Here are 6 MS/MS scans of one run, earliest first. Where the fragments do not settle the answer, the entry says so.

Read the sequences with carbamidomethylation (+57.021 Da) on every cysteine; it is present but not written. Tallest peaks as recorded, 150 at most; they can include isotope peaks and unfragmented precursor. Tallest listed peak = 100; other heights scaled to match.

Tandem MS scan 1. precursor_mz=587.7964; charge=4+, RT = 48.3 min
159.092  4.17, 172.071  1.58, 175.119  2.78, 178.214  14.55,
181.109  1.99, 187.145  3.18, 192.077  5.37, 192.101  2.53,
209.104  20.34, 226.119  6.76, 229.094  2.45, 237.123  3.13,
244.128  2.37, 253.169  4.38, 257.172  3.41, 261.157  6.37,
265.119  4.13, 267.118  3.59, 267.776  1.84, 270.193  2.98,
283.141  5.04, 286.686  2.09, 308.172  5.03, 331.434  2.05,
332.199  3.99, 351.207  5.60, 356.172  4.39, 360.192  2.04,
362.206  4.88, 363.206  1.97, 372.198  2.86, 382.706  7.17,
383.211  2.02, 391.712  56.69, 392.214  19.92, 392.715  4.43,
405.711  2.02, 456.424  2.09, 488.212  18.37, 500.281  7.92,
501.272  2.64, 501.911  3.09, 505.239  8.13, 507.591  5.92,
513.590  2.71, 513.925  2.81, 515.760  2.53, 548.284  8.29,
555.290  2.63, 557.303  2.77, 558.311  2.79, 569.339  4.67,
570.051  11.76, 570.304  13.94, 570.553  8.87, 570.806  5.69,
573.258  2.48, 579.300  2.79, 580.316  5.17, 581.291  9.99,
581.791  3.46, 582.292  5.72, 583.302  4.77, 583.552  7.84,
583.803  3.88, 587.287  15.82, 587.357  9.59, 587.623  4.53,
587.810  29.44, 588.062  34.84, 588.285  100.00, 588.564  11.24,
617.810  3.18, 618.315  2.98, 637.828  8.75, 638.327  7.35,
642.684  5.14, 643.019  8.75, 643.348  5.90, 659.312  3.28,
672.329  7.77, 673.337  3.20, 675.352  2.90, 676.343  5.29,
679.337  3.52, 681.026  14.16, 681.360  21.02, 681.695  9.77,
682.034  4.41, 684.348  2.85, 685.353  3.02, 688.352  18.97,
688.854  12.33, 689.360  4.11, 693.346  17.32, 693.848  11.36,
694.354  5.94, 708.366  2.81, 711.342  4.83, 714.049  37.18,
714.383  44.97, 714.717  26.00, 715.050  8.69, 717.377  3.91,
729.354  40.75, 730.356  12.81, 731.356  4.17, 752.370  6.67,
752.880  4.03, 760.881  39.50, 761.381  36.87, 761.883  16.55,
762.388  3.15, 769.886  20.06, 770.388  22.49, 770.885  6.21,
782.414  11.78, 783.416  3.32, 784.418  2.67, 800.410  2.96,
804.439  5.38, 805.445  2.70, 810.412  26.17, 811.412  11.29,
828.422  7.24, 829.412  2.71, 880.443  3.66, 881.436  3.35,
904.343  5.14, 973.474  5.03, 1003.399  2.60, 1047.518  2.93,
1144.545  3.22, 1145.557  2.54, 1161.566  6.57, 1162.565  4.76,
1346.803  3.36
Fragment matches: nothing assigned
Best match: no confident match

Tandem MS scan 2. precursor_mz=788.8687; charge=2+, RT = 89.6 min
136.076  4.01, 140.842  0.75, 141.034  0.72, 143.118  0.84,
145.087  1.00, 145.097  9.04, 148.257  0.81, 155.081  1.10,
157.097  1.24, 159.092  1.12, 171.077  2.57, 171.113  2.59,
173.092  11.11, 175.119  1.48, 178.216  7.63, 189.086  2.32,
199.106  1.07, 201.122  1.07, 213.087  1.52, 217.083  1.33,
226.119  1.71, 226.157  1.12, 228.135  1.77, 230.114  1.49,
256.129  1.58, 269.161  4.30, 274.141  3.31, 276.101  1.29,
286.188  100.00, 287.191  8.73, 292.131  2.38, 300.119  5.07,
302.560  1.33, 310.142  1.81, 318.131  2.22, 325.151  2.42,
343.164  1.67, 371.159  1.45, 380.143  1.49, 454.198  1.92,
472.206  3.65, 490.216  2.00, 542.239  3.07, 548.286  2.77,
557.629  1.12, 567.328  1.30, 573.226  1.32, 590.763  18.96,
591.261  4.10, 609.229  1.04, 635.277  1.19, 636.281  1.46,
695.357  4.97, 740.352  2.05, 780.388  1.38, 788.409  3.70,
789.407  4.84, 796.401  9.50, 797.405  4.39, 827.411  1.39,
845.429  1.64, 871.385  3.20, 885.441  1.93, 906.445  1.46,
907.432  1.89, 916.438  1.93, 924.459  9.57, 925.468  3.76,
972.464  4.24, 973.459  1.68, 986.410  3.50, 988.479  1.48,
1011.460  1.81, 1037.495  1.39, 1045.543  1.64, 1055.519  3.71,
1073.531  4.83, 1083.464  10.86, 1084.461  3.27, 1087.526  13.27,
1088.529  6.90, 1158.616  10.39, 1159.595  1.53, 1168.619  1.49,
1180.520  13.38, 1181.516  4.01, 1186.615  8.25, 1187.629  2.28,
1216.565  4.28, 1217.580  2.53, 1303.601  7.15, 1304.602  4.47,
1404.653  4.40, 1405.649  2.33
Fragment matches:
286.188,y2
548.286,y4
695.357,y5
796.401,y6
924.459,y7
1087.526,y8
1216.565,y9
1303.601,y10
1404.653,y11
173.092,b2
274.141,b3
490.216,b5
269.161,y2-NH3
906.445,y7-H2O
907.432,y7-NH3
155.081,b2-H2O
256.129,b3-H2O
343.164,b4-H2O
472.206,b5-H2O
635.277,b6-H2O
145.097,a2
171.077,internal TS-H2O
189.086,internal TS
213.087,internal DP
217.083,internal SE
230.114,internal QT
292.131,internal YQ
300.119,internal TSE-H2O
318.131,internal TSE
136.076,imm Y
287.191,y2 isotope
797.405,y6 isotope
925.468,y7 isotope
1088.529,y8 isotope
1304.602,y10 isotope
1405.649,y11 isotope
Best match: TATSEYQTFFDPR(me)
How sure: 70%

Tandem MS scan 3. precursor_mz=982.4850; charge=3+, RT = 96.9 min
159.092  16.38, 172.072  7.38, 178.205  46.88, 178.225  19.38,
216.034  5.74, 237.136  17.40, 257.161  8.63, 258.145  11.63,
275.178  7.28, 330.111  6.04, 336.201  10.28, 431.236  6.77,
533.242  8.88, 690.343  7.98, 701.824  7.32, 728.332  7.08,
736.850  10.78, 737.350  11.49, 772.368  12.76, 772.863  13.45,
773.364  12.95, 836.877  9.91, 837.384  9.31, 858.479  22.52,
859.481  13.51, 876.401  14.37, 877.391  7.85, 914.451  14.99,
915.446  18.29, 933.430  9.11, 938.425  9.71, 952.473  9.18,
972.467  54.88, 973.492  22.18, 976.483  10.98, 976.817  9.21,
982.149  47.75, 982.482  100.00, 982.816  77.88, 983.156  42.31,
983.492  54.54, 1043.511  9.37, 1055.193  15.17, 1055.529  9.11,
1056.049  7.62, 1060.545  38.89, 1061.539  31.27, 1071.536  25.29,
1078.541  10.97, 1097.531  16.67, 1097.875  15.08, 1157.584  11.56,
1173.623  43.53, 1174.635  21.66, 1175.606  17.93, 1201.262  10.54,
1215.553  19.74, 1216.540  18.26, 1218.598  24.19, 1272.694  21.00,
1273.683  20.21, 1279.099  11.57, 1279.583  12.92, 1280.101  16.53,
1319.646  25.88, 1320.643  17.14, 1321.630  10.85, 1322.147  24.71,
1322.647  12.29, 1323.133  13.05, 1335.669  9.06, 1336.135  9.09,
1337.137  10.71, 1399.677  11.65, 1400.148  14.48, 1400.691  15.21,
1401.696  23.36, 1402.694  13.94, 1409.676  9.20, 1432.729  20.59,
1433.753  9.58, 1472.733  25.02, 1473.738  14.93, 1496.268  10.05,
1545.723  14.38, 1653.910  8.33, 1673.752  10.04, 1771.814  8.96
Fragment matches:
275.178,y2
858.479,y7
973.492,y8
1060.545,y9
1173.623,y10
1272.694,y11
172.072,b2
876.401,b8
933.430,b9
1215.553,b13
736.850,b15++
772.368,b16++
836.877,b17++
1771.814,b18
1279.099,b25++
1399.677,b27++
257.161,y2-H2O
258.145,y2-NH3
1043.511,y9-NH3
728.332,b15-NH3++
877.391,b18-H2O++
976.483,precursor-NH3+++
982.149,precursor+++
1472.733,precursor++
159.092,imm W
737.350,b15++ isotope
772.863,b16++ isotope
773.364,b16++ 2nd isotope
837.384,b17++ isotope
859.481,y7 isotope
976.817,precursor-NH3+++ isotope
982.482,precursor+++ isotope
982.816,precursor+++ 2nd isotope
983.156,precursor+++ 3rd isotope
1061.539,y9 isotope
1174.635,y10 isotope
Best match: GNYDAAQRGPGGAWAAEVISDARENIQK selected as M+1
How sure: 90%

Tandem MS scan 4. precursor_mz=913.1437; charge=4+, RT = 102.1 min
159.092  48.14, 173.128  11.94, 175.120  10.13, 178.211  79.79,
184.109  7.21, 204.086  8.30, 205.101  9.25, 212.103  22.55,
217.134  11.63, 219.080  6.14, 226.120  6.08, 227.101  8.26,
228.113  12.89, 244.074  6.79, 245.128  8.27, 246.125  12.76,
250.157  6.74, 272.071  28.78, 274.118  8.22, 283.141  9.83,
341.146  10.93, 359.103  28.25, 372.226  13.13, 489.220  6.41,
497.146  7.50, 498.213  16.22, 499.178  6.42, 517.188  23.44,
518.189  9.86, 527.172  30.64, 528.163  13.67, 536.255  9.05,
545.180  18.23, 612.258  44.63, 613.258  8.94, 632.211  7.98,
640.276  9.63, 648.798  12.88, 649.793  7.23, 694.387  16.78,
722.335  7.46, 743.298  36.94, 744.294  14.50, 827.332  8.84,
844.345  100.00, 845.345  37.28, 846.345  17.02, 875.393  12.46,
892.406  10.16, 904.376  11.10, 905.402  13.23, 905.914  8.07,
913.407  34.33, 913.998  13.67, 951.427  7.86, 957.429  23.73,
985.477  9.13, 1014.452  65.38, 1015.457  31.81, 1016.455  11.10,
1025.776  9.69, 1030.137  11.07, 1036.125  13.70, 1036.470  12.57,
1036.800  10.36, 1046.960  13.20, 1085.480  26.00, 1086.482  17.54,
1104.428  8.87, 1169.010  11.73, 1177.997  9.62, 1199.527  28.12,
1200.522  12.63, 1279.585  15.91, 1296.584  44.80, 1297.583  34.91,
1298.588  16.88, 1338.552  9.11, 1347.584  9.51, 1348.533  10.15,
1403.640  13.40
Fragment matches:
175.120,y1
498.213,y3
612.258,y4
743.298,y5
844.345,y6
957.429,y7
1014.452,y8
1085.480,y9
1199.527,y10
1296.584,y11
648.798,y11++
722.335,y12++
892.406,y15++
272.071,b2
359.103,b3
545.180,b4
632.211,b5
640.276,y11-NH3++
527.172,b4-H2O
1338.552,b23-NH3++
244.074,a2
517.188,a4
184.109,internal PN-CO
212.103,internal PN
217.134,internal FP-CO
219.080,internal SM
245.128,internal FP
246.125,internal SW-CO
274.118,internal SW
283.141,internal PNA
341.146,internal PEN
159.092,imm W
518.189,a4 isotope
613.258,y4 isotope
845.345,y6 isotope
846.345,y6 2nd isotope
1015.457,y8 isotope
1016.455,y8 2nd isotope
1086.482,y9 isotope
1200.522,y10 isotope
1297.583,y11 isotope
1298.588,y11 2nd isotope
Best match: CQ(-nh3)SWSSMTPHWHEKTPENFPNAGLTMNYCR
How sure: 75%

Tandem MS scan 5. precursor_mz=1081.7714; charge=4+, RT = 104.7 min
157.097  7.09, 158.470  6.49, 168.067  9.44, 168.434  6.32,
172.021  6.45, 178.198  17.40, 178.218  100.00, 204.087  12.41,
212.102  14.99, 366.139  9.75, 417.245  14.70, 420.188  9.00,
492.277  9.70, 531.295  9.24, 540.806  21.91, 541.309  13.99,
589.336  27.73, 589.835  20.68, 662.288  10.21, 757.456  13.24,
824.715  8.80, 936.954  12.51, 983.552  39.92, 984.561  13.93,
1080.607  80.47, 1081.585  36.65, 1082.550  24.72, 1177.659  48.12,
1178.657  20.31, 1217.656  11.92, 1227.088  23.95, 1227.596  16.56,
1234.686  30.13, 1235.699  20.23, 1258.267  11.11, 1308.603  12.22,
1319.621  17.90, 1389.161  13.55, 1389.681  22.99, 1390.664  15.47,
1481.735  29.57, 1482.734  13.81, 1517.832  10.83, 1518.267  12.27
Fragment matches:
417.245,y4
531.295,y5
757.456,y7
983.552,y9
492.277,y9++
540.806,y10++
1177.659,y11
589.336,y11++
1234.686,y12
1481.735,y14
1227.088,y22++
1389.681,y25++
1518.267,y28++
1319.621,y35+++
157.097,b2
1308.603,b23++
1217.656,y12-NH3
212.102,internal PN
541.309,y10++ isotope
589.835,y11++ isotope
984.561,y9 isotope
1178.657,y11 isotope
1227.596,y22++ isotope
1235.699,y12 isotope
1482.734,y14 isotope
Best match: VGPNSVQCYHFGLSPDLPTCKEQ(deam)VQSCGPPPELLNGNVK
How sure: 45%
Alternatives: VGPNSVQCYHFGLSPDLPTCKEQVQSCGPPPELLNGNVK selected as M+1 - 15%; VGPNSVQCYHFGLSPDLPTCKEQVQ(deam)SCGPPPELLNGNVK - 15%; VGPN(deam)SVQCYHFGLSPDLPTCKEQVQSCGPPPELLNGNVK - 10%

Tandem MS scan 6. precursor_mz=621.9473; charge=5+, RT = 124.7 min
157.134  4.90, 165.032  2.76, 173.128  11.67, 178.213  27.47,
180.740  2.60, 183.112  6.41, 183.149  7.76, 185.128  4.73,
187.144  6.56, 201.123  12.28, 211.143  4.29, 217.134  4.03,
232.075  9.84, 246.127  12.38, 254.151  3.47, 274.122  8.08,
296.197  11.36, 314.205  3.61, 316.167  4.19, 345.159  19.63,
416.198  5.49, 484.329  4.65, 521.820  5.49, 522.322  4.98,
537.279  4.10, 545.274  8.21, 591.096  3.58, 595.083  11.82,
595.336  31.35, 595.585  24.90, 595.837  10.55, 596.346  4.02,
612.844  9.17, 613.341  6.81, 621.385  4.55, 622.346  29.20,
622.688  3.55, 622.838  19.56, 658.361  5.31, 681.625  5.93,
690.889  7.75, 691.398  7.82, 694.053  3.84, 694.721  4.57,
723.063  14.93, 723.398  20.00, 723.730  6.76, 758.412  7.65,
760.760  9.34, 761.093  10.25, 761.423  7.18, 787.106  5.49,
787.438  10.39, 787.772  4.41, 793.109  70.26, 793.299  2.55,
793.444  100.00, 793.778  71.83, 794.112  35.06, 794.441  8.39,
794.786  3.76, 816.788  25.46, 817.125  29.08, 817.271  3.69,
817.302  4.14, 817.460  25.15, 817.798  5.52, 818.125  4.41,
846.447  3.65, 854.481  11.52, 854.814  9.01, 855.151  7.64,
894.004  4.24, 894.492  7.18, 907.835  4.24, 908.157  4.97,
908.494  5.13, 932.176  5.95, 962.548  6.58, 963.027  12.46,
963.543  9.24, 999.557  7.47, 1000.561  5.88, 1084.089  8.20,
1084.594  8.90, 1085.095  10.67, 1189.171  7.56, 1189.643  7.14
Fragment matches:
484.329,y4
894.004,y14++
962.548,y15++
694.053,y17+++
1084.089,y18++
723.063,y18+++
760.760,y19+++
1189.171,y20++
793.109,y20+++
816.788,y21+++
907.835,y23+++
201.123,b2
314.205,b3
545.274,b5
658.361,b6
854.481,b16++
690.889,y11-H2O++
183.112,b2-H2O
296.197,b3-H2O
173.128,a2
157.134,internal LA-CO
183.149,internal PL-CO
185.128,internal LA
211.143,internal PL
232.075,internal AC
246.127,internal CL-CO
274.122,internal CL
316.167,internal LW(ox)
345.159,internal LAC
416.198,internal ACLA
723.398,y18+++ isotope
723.730,y18+++ 2nd isotope
761.093,y19+++ isotope
761.423,y19+++ 2nd isotope
793.444,y20+++ isotope
793.778,y20+++ 2nd isotope
794.112,y20+++ 3rd isotope
817.125,y21+++ isotope
817.460,y21+++ 2nd isotope
817.798,y21+++ 3rd isotope
1084.594,y18++ isotope
1085.095,y18++ 2nd isotope
Best match: VTLACLAPLSGVHFQLW(ox)RGEKELLVPR
How sure: 60%

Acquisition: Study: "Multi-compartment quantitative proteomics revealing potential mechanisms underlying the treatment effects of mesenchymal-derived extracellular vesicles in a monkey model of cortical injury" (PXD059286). Species of origin: Macaca mulatta. The sample: material: depleted plasma; health: cortical injury of primary motor cortex; time: 14 days after injury (before second infusion). Peptides were generated by digestion with trypsin. Setup: Orbitrap Fusion Lumos, HCD.